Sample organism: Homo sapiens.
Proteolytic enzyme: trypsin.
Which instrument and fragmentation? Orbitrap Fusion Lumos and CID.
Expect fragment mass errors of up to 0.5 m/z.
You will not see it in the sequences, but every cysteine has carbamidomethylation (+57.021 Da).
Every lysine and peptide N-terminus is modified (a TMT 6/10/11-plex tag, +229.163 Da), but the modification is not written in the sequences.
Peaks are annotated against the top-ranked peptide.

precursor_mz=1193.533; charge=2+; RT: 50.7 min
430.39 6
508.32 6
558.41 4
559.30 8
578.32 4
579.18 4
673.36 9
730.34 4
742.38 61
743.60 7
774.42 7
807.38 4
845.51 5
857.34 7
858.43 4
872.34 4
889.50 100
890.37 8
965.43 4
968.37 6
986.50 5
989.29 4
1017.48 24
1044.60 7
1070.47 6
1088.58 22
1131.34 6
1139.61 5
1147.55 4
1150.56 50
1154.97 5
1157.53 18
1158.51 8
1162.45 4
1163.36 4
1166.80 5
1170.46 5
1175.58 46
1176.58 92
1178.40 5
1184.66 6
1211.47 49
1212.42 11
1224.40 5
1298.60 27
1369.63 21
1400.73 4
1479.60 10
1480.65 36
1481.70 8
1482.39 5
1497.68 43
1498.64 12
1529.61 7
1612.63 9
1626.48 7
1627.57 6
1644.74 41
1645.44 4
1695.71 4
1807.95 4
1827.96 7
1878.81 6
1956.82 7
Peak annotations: 508.32 (y(4)), 742.38 (y(6) +YA), 857.34 (y(7) +D), 986.50 (y(8) +E), 1211.47 (y(10) +PQ), 1298.60 (y(11) +S), 1369.63 (y(12) +A), 1497.68 (y(13) +Q), 1612.63 (y(14) +D), 1956.82 (y(17) +ENT), 430.39 (b(2) +AE), 559.30 (b(3) +E), 673.36 (b(4) +N), 774.42 (b(5) +T), 889.50 (b(6) +D), 1017.48 (b(7) +Q), 1088.58 (b(8) +A), 1175.58 (b(9) +S), 1400.73 (b(11) +PQ), 1529.61 (b(12) +E), 1644.74 (b(13) +D), 1807.95 (b(14) +Y), 1878.81 (b(15) +A), 968.37 (y(8)-H2O), 1479.60 (y(13)-H2O), 1480.65 (y(13)-NH3), 1695.71 (y(15)-H2O), 872.34 (b(6)-NH3), 1070.47 (b(8)-H2O), 1157.53 (b(9)-H2O), 1147.55 (a(9)), 1184.66 (prec-H2O++), 858.43 (y(7) iso1), 890.37 (b(6) iso1), 1212.42 (y(10) iso1), 1481.70 (y(13)-NH3 iso1), 1498.64 (y(13) iso1)
Peptide: AEENTDQASPQEDYAGFER
Chance of being right: 99%
Competing matches: n/a
Explained intensity: 71%; Backbone bonds with an ion: 13 of 18; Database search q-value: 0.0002; Source protein: Midasin (MDN1, Q9NU22); Measured neutral mass: 2385.051 Da